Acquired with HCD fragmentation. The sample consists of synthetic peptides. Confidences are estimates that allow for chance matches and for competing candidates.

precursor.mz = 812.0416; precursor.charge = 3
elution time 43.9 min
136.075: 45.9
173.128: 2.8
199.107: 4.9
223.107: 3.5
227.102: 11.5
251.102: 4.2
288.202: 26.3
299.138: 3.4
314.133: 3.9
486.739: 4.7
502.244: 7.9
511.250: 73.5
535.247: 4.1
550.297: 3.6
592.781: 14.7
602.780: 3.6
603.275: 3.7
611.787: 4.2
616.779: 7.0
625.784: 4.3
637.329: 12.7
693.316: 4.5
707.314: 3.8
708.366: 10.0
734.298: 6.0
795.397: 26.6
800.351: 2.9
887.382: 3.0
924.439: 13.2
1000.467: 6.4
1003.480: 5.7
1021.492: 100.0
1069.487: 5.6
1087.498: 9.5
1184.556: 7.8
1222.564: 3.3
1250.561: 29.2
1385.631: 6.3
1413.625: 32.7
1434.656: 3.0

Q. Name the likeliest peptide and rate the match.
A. GDENDIRSISYYPESASFDLR, probability 0.99

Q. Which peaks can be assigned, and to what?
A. 136.075 [imm. Y], 199.107 [internal PE-CO], 223.107 [internal SY-CO], 227.102 [internal PE], 251.102 [internal SY], 288.202 [y2], 314.133 [internal PES], 502.244 [y9-H2O++], 511.250 [y9++], 535.247 [b10-H2O++], 550.297 [y4], 592.781 [y10++], 616.779 [b11-H2O++], 625.784 [b11++], 637.329 [y5], 707.314 [b12++], 708.366 [y6], 795.397 [y7], 800.351 [b7], 887.382 [b8], 924.439 [y8], 1000.467 [b9], 1003.480 [y9-H2O], 1021.492 [y9], 1069.487 [b10-H2O], 1087.498 [b10], 1184.556 [y10], 1222.564 [a11], 1250.561 [b11], 1385.631 [a12], 1413.625 [b12], 1434.656 [y12]

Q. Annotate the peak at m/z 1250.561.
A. Peak at m/z 1250.561, assigned b11: the first 11 residues (GDENDIRSISY), charge 1+.

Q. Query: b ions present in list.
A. b7, b8, b9, b10, b11 and b12.

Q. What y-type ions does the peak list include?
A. y2, y4, y5, y6, y7, y8, y9, y10 and y12.